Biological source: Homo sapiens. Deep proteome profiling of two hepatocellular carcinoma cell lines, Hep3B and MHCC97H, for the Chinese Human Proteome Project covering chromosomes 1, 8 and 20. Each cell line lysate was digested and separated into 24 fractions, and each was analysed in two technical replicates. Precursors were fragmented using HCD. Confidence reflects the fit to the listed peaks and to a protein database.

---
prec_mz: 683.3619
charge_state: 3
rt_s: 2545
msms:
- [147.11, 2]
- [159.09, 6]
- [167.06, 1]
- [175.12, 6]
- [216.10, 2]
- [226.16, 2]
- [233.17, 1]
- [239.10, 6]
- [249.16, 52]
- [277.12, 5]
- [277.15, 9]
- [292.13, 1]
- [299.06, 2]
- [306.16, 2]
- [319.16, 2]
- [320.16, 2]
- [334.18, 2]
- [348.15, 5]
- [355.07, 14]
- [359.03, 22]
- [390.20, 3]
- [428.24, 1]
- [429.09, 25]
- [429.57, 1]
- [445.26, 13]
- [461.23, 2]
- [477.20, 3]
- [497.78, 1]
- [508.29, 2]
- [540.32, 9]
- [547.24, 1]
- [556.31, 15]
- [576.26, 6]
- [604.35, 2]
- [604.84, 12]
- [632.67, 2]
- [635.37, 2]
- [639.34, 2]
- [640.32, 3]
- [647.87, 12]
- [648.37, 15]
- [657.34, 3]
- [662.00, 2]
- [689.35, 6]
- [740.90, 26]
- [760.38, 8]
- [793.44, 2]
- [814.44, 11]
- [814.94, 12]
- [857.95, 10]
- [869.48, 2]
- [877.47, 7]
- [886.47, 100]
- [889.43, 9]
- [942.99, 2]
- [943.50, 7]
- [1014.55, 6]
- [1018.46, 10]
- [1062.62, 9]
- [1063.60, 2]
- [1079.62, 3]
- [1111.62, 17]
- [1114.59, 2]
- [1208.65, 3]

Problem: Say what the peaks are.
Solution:
ion	m/z
y1 +R	175.12
y3 +NR	445.26
y5 +PD	657.34
y7 +LV	869.48
y9 +PL	1079.62
y9²⁺	540.32
y10²⁺ +Q	604.35
y11²⁺ +S	647.87
y12²⁺ +W	740.90
y13²⁺ +F	814.44
y14²⁺ +S	857.95
y15²⁺ +G	886.47
b2 +YI	277.15
b3 +G	334.18
y3-NH3	428.24
y5-H2O	639.34
y5-NH3	640.32
y9-NH3	1062.62
y15-H2O²⁺	877.47
a2	249.16
internal SQ	216.10
internal GSF	292.13
immonium W	159.09
y11²⁺ iso1	648.37
y13²⁺ iso1	814.94

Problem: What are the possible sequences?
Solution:
* YIGSFWSQPLLVPDNRR: 99%